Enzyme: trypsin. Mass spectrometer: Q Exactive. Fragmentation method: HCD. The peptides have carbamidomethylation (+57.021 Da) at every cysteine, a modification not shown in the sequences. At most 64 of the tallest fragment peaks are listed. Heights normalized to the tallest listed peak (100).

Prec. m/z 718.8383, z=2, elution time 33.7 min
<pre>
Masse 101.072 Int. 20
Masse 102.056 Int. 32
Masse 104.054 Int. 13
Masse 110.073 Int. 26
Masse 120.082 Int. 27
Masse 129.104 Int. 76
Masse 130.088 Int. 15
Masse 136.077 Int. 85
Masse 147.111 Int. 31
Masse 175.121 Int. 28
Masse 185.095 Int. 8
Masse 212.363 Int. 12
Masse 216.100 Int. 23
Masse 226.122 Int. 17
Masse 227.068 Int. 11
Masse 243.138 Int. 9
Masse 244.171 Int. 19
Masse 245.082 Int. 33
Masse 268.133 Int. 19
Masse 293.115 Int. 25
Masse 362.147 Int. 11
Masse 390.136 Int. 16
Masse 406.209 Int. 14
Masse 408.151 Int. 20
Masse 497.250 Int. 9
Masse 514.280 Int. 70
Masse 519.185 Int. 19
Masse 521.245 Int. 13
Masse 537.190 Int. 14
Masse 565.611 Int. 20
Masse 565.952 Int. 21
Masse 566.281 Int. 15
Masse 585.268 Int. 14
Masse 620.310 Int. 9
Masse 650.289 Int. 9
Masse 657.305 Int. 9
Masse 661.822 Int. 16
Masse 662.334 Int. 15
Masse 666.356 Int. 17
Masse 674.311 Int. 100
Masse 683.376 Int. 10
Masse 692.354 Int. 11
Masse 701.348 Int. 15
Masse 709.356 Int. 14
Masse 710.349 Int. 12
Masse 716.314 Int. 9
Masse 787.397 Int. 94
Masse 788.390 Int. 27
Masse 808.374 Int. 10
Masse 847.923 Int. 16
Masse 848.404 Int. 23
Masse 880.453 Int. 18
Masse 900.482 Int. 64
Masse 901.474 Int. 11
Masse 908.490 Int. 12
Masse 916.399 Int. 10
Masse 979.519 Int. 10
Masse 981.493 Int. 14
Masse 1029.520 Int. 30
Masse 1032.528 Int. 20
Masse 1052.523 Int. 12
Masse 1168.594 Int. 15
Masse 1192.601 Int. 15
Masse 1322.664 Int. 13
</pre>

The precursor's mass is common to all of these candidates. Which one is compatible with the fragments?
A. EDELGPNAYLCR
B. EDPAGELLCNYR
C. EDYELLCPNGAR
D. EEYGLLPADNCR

EDYELLCPNGAR, listed as C.

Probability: 0.99
Labelled peaks: 102.056 a_1, 136.077 imm(Y), 175.121 y_1, 227.068 b_2-H2O, 243.138 int EL, 245.082 b_2, 293.115 int YE, 390.136 b_3-H2O, 497.250 y_5-NH3, 514.280 y_5, 537.190 b_4, 674.311 y_6, 787.397 y_7, 900.482 y_8, 1029.520 y_9, 1192.601 y_10